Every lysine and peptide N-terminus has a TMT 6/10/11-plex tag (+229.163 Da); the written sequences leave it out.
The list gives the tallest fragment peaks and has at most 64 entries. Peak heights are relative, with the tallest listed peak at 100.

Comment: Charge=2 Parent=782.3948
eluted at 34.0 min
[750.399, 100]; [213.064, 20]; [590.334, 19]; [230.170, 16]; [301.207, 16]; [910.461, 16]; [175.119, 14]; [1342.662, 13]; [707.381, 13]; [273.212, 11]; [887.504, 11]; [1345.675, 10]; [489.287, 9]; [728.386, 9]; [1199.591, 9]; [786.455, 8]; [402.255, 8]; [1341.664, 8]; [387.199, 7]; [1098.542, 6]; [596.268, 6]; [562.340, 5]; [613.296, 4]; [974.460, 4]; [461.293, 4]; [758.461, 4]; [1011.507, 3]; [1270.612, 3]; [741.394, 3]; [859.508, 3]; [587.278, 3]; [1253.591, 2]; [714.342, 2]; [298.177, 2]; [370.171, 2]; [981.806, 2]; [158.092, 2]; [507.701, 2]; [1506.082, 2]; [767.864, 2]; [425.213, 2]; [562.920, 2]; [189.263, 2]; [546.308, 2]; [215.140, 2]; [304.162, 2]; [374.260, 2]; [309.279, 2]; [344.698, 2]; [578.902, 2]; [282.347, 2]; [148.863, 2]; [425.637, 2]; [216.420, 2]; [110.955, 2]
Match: ATSTPVTPEM[Oxidation]ER (confidence 99%)
Elemental formula: C62[13C]4H111N16[15N]O24S
Backbone bonds with an ion: 8 of 11
Source protein: Nebulin (NEB, F6U1P4)
Residues: 7776-7787
Taxon: Equus caballus
Neutral mass: 1562.775 Da
Peak annotations: 158.092 y1-NH3; 175.119 y1; 230.170 intact tag; 273.212 a1; 298.177 internal TPV; 301.207 b1; 304.162 y2; 374.260 a2; 387.199 y3-CH4SO; 402.255 b2; 461.293 a3; 489.287 b3; 562.340 a4; 590.334 b4; 613.296 y5-CH4SO; 714.342 y6-CH4SO; 750.399 prec-CH4SO++; 758.461 a6; 786.455 b6; 859.508 a7; 887.504 b7; 910.461 y8-CH4SO; 974.460 y8; 1011.507 y9-CH4SO; 1098.542 y10-CH4SO; 1199.591 y11-CH4SO

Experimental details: Species: Equus caballus. Recorded for this sample: strain: Warmblood; material: gluteus medius muscle; mixed groups: myofibrillar myopathy and control horses in one TMT10 set; extract: RIPA buffer protein extract, tryptic peptides. Cleavage enzyme: trypsin. What were the spectra measured on? Q Exactive HF.